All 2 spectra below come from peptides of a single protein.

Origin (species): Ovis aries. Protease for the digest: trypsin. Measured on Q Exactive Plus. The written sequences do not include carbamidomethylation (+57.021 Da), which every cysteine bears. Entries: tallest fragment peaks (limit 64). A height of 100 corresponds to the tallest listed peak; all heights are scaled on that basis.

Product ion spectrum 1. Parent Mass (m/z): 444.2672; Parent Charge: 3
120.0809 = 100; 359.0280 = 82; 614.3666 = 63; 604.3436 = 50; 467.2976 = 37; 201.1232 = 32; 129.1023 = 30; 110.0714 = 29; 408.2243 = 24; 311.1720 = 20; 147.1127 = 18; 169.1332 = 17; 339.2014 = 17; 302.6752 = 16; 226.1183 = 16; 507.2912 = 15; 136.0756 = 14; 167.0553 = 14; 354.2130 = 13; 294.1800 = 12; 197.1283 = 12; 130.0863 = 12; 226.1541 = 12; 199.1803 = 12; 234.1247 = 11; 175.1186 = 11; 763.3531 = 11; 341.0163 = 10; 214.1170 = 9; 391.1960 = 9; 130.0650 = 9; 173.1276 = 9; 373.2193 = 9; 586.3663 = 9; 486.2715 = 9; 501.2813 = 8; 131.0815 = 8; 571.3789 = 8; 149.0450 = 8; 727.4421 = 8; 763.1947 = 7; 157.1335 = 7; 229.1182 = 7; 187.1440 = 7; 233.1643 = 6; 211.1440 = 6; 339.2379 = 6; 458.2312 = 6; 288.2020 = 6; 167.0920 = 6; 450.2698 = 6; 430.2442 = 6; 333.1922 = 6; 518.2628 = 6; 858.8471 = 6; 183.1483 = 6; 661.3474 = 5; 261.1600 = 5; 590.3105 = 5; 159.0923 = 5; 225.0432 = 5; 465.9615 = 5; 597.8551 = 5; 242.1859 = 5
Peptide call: KPQLFLPVNFK
Reliability: very high, 99%
Matched peaks:
120.0809 = 100 Imm-F; 359.0280 = 82 ?; 614.3666 = 63 b5; 604.3436 = 50 y5; 467.2976 = 37 b4; 201.1232 = 32 ?; 129.1023 = 30 y1-H2O; 110.0714 = 29 ?; 408.2243 = 24 y3; 311.1720 = 20 int(PVN); 147.1127 = 18 y1; 169.1332 = 17 int(PV-CO); 339.2014 = 17 int(PQL); 302.6752 = 16 y5^2+; 226.1183 = 16 int(PQ); 507.2912 = 15 y4; 136.0756 = 14 ?; 167.0553 = 14 ?; 354.2130 = 13 b3; 294.1800 = 12 y2; 197.1283 = 12 int(PV); 130.0863 = 12 y1-NH3; 226.1541 = 12 b2; 199.1803 = 12 ?; 234.1247 = 11 ?; 175.1186 = 11 ?; 763.3531 = 11 ?; 341.0163 = 10 ?; 214.1170 = 9 int(VN); 391.1960 = 9 y3-NH3; 130.0650 = 9 ?; 173.1276 = 9 ?; 373.2193 = 9 ?; 586.3663 = 9 a5; 486.2715 = 9 int(PQLF); 501.2813 = 8 ?; 131.0815 = 8 ?; 571.3789 = 8 ?; 149.0450 = 8 ?; 727.4421 = 8 b6; 763.1947 = 7 ?; 157.1335 = 7 ?; 229.1182 = 7 ?; 187.1440 = 7 ?; 233.1643 = 6 int(LF-CO); 211.1440 = 6 int(LP); 339.2379 = 6 ?; 458.2312 = 6 ?; 288.2020 = 6 ?; 167.0920 = 6 ?; 450.2698 = 6 b4-NH3; 430.2442 = 6 ?; 333.1922 = 6 ?; 518.2628 = 6 ?; 858.8471 = 6 ?; 183.1483 = 6 int(LP-CO); 661.3474 = 5 ?; 261.1600 = 5 int(LF); 590.3105 = 5 ?; 159.0923 = 5 ?; 225.0432 = 5 ?; 465.9615 = 5 ?; 597.8551 = 5 ?; 242.1859 = 5 ?

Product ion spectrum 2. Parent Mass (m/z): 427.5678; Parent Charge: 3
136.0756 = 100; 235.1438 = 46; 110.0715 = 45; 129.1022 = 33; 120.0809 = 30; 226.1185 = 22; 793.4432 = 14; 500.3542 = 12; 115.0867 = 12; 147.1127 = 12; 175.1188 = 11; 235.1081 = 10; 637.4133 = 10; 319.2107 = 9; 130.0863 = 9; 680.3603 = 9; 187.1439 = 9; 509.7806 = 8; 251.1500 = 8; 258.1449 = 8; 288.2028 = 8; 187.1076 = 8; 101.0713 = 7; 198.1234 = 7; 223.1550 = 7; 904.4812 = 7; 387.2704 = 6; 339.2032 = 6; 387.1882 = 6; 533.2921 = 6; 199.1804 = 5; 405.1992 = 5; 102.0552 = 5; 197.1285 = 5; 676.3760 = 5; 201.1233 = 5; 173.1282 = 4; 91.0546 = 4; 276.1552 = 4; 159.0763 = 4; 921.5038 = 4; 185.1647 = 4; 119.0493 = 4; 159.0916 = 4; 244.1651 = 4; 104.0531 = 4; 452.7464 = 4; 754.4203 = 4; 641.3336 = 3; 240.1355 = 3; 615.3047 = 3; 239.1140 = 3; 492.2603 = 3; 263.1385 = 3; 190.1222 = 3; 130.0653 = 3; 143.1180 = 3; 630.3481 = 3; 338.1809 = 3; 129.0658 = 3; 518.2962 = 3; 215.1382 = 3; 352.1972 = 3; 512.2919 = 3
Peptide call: YVPQLFKEEK
Reliability: very high, 99%
Matched peaks:
136.0756 = 100 Imm-Y; 235.1438 = 46 a2; 110.0715 = 45 ?; 129.1022 = 33 y1-H2O; 120.0809 = 30 Imm-F; 226.1185 = 22 int(PQ); 793.4432 = 14 y6; 500.3542 = 12 ?; 115.0867 = 12 ?; 147.1127 = 12 y1; 175.1188 = 11 ?; 235.1081 = 10 ?; 637.4133 = 10 ?; 319.2107 = 9 ?; 130.0863 = 9 y1-NH3; 680.3603 = 9 y5; 187.1439 = 9 ?; 509.7806 = 8 y8^2+; 251.1500 = 8 ?; 258.1449 = 8 y2-H2O; 288.2028 = 8 ?; 187.1076 = 8 ?; 101.0713 = 7 Imm-Q; 198.1234 = 7 int(PQ-CO); 223.1550 = 7 ?; 904.4812 = 7 y7-NH3; 387.2704 = 6 ?; 339.2032 = 6 int(PQL); 387.1882 = 6 y3-H2O; 533.2921 = 6 y4; 199.1804 = 5 ?; 405.1992 = 5 y3; 102.0552 = 5 Imm-E; 197.1285 = 5 int(VP); 676.3760 = 5 ?; 201.1233 = 5 ?; 173.1282 = 4 ?; 91.0546 = 4 ?; 276.1552 = 4 y2; 159.0763 = 4 ?; 921.5038 = 4 y7; 185.1647 = 4 ?; 119.0493 = 4 ?; 159.0916 = 4 ?; 244.1651 = 4 ?; 104.0531 = 4 ?; 452.7464 = 4 y7-NH3^2+; 754.4203 = 4 ?; 641.3336 = 3 ?; 240.1355 = 3 ?; 615.3047 = 3 ?; 239.1140 = 3 ?; 492.2603 = 3 ?; 263.1385 = 3 b2; 190.1222 = 3 ?; 130.0653 = 3 ?; 143.1180 = 3 ?; 630.3481 = 3 ?; 338.1809 = 3 ?; 129.0658 = 3 ?; 518.2962 = 3 int(LFKE); 215.1382 = 3 ?; 352.1972 = 3 ?; 512.2919 = 3 ?

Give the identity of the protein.
ADP-ribosyltransferase 3 (inactive) (ART3, A0AC11DXY8).

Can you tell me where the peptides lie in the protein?
YVPQLFKEEK (51-60), KPQLFLPVNFK (81-91).

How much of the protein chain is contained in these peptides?
covered=21; length=387 residues; coverage=5%